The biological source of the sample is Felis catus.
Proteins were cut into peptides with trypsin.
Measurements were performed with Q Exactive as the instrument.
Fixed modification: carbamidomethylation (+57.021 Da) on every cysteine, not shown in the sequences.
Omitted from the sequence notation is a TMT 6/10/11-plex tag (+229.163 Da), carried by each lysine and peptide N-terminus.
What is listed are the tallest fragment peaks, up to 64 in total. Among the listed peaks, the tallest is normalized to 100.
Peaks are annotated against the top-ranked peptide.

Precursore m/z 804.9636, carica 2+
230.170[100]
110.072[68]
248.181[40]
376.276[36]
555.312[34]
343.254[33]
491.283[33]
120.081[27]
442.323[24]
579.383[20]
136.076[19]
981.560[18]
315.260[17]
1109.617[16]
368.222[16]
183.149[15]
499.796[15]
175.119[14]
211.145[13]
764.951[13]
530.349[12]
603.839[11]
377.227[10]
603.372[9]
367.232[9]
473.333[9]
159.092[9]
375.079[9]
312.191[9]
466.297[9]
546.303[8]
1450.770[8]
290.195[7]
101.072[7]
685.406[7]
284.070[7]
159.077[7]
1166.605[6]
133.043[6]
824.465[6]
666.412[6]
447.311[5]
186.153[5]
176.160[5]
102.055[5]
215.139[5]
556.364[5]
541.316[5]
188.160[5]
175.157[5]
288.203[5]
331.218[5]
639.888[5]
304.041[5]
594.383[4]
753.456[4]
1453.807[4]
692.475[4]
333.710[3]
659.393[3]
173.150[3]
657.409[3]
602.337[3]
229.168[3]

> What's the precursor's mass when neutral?
(m/z − 1.00728) × 2 = 1607.913 Da.

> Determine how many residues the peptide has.
Number of residues: 13.

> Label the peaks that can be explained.
343.254 (b(1)) | 442.323 (b(2)) | 579.383 (b(3)) | 666.412 (b(4)) | 981.560 (b(7)) | 491.283 (b(7)++) | 1109.617 (b(8)) | 555.312 (b(8)++) | 603.839 (b(9)++) | 546.303 (b(8)-H2O++) | 315.260 (a(1)) | 312.191 (PLT internal) | 101.072 (imm Q) | 110.072 (imm H) | 230.170 (whole tag)

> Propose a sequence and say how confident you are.
IVHSSLDQPLTGL, 99%

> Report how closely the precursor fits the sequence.
The mass error is +2.5 ppm, as the calculated m/z is 804.9616.